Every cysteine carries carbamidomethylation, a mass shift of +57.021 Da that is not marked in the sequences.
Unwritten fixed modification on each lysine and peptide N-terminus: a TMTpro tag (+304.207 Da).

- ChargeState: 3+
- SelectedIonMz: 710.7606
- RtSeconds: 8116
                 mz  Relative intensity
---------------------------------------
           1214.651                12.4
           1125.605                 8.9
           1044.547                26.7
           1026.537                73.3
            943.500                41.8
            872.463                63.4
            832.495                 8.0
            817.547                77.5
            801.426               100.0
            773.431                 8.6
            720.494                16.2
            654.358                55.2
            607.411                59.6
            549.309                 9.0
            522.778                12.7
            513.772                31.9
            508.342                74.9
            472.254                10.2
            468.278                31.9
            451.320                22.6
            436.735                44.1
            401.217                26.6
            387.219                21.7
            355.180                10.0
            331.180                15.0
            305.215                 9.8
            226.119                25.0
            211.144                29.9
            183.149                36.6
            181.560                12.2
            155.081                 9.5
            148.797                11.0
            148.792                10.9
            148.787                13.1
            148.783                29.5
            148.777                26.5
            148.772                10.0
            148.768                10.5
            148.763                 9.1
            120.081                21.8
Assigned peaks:
| m/z | ion |
|---|---|
| 451.32 | y1 +K |
| 508.34 | y2 +G |
| 607.41 | y3 +V |
| 720.49 | y4 +L |
| 817.55 | y5 +P |
| 468.28 | b1 +Y |
| 654.36 | b2 +W |
| 801.43 | b3 +F |
| 872.46 | b4 +A |
| 943.50 | b5 +A |
| 1044.55 | b6 +T |
| 1214.65 | b8 +VA |
| 1026.54 | b6-H2O |
| 1125.61 | b7-H2O |
| 773.43 | a3 |
| 183.15 | PL-CO internal |
| 211.14 | PL internal |
| 120.08 | imm(F) |
| 305.22 | whole tag |
Proposed peptide: YWFAATVAVPLVGK 99%
Theoretical neutral mass: 2129.2534 Da
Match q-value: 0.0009
Measured neutral mass: 2129.260 Da
Residues whose order the peaks leave open: V7-A8

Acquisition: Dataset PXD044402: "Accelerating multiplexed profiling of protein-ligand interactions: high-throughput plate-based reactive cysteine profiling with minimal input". Organism: Homo sapiens. Recorded for this sample: strain: HEK293T; material: cell lysate; extract: DBIA-labelled cysteine peptides, streptavidin enrichment. For digestion, trypsin was used. Measured on Orbitrap Eclipse (HCD).